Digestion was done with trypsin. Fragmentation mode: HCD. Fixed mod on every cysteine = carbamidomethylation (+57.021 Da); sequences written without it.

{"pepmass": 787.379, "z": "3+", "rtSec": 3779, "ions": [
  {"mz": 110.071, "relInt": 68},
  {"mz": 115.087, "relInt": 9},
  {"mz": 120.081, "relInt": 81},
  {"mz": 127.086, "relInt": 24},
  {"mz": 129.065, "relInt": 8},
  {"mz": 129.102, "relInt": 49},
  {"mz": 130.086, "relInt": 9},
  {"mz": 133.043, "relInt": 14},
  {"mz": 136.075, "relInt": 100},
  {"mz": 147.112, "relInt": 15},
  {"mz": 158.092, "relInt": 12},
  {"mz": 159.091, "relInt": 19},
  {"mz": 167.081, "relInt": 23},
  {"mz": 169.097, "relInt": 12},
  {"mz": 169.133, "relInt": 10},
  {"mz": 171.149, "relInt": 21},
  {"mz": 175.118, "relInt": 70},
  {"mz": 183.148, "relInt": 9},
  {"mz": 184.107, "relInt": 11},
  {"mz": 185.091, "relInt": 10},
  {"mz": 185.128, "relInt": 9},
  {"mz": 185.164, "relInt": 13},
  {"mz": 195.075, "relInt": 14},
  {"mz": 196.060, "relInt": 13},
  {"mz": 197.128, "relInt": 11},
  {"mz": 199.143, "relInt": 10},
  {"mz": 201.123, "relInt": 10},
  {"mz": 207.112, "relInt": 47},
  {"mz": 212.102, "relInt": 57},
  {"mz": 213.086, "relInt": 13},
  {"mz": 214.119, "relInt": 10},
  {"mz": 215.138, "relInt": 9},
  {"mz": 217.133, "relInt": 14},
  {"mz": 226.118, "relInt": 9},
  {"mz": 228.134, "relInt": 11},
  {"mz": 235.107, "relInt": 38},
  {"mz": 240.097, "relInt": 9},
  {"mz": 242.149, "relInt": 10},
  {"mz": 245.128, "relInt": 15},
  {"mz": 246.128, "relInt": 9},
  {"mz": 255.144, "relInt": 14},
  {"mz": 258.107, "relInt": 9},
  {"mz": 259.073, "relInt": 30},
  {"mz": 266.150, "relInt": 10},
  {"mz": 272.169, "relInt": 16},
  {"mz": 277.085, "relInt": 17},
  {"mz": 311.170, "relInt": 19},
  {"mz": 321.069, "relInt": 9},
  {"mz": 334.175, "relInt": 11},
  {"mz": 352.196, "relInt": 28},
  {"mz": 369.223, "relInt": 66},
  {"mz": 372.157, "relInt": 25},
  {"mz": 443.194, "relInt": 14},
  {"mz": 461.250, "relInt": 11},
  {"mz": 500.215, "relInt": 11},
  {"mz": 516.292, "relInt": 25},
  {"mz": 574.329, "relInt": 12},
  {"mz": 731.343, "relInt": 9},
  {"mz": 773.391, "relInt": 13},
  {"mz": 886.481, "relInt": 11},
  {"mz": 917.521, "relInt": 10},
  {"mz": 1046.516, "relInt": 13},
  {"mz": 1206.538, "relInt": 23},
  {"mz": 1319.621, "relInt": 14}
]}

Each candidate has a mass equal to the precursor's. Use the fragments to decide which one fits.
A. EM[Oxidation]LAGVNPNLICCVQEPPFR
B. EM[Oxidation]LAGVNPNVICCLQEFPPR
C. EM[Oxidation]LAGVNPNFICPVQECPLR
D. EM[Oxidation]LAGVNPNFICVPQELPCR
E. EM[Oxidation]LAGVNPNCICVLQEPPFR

Answer: B (EM[Oxidation]LAGVNPNVICCLQEFPPR). b and y ions that find a matching peak: 5 for A, 11 for B, 3 for C, 3 for D and 6 for E.

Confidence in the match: 99%
Fragment ions: 120.081 (immonium F), 133.043 (immonium C(cam)), 158.092 (y1-NH3), 175.118 (y1), 213.086 (b2-CH4SO), 228.134 (internal AGV), 242.149 (internal LAG), 255.144 (y2-NH3), 259.073 (b2-H2O), 272.169 (y2), 277.085 (b2), 311.170 (internal VNP), 352.196 (y3-NH3), 369.223 (y3), 372.157 (b3-H2O), 443.194 (b4-H2O), 500.215 (b5-H2O), 516.292 (y4), 731.343 (b7), 773.391 (y6), 886.481 (y7), 1046.516 (y8), 1206.538 (y9), 1319.621 (y10)